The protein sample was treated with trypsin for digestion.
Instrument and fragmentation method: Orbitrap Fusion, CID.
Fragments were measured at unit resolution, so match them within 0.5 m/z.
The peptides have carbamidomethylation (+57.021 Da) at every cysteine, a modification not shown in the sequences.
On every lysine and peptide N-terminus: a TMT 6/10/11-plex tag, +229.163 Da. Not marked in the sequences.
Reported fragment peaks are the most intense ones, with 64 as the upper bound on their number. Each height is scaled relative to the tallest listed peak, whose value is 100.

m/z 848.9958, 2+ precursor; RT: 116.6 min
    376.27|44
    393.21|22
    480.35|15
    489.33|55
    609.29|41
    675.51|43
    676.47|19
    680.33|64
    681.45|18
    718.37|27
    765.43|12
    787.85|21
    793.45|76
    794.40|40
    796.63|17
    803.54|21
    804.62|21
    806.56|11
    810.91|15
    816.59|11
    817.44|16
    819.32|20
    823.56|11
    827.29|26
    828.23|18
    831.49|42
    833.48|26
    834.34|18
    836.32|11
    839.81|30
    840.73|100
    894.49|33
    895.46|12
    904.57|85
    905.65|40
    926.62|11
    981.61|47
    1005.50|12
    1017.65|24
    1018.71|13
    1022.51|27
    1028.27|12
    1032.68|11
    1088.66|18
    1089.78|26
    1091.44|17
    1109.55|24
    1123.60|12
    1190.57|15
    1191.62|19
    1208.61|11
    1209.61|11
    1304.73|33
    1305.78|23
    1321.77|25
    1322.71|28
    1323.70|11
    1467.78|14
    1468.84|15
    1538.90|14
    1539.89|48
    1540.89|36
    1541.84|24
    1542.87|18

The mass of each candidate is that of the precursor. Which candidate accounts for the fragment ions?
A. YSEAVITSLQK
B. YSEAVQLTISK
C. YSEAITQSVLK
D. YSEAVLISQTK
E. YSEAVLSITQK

Answer: C

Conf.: almost certain, 99%
Fragment ions:
mz,ion
904.57,y6
793.45,b5
680.33,b4
489.33,y2
376.27,y1
675.51,y4
609.29,b3
794.40,b5 M+1
905.65,y6 M+1
894.49,b6
1304.73,y10
839.81,precursor-H2O 2+
1022.51,b7
1321.77,b10
1109.55,b8
1017.65,y7
1305.78,y10 M+1
393.21,b1
803.54,y5
676.47,y4 M+1
1191.62,b9-NH3
1088.66,y8
681.45,b4 M+1
480.35,b2
1190.57,b9-H2O
1018.71,y7 M+1
895.46,b6 M+1
1005.50,b7-NH3
765.43,a5
1208.61,b9
1209.61,b9 M+1